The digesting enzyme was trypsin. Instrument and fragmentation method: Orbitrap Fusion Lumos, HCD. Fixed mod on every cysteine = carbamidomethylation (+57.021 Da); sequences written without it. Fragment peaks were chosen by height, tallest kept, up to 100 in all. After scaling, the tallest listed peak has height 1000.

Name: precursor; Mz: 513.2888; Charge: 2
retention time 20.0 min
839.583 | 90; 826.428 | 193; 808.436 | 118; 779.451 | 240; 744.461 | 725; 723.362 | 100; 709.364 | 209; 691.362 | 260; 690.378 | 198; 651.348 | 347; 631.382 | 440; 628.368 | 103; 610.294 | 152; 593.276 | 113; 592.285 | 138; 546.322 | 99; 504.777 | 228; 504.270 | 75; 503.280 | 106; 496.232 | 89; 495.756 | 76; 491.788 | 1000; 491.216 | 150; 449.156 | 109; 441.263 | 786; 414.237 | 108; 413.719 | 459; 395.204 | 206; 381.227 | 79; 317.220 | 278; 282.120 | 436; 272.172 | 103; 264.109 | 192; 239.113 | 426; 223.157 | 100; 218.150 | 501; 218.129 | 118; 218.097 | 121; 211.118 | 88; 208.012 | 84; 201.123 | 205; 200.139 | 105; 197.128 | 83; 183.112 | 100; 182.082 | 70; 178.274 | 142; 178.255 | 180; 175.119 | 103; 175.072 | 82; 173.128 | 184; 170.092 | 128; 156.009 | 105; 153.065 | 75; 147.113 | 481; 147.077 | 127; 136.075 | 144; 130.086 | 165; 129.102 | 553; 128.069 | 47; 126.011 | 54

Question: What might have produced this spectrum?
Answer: {"(+43.01)-THINTVVAK": "90%"}

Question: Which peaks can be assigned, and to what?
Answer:
ion	m/z
y1-H2O	129.102
y1-NH3	130.086
y1	147.113
y2-H2O	200.139
y2-NH3	201.123
y2	218.150
b2-H2O	264.109
b2	282.120
y3	317.220
b3	395.204
int(NTVV)	414.237
y8++	441.263
precursor-NH3++	504.777
b5-H2O	592.285
b5	610.294
y6	631.382
b6	709.364
y7	744.461
b7	808.436

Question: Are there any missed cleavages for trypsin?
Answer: Zero.

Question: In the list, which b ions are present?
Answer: b2, b3, b5, b6 and b7.